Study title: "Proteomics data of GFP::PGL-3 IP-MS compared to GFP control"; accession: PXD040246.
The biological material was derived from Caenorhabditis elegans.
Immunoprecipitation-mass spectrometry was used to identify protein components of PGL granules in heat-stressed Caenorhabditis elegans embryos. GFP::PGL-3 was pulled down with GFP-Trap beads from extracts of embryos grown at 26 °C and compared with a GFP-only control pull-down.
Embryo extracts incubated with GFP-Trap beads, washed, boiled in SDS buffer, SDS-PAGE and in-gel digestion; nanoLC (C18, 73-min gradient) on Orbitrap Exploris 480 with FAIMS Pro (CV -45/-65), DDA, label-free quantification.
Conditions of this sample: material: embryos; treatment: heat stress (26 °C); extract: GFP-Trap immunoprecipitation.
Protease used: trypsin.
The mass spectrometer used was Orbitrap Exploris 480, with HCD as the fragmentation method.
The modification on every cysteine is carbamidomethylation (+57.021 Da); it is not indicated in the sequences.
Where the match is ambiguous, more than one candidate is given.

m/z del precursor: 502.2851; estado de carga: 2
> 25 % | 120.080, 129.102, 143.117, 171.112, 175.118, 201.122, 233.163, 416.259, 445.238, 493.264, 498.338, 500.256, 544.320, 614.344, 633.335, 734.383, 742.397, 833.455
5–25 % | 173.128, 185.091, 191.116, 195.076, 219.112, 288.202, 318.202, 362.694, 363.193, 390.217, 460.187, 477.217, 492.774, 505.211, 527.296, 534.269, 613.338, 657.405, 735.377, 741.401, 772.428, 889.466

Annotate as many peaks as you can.
534.269 is y4 | 633.335 is y5 | 734.383 is y6 | 833.455 is y7 | 171.112 is b2 | 129.102 is y1-H2O | 143.117 is a2

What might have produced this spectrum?
AVVTVQQMK
Match probability: 0.99
Alternative assignments: none

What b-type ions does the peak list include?
b2.

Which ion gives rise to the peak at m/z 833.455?
The ion observed at m/z 833.455 is y7. It represents the last 7 residues (VTVQQMK), charge 1+.

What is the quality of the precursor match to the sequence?
The calculated m/z is 502.2839, so the error is +2.4 ppm.

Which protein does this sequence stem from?
MATH domain-containing protein (pqn-87, G2HK03), residues 425 to 433.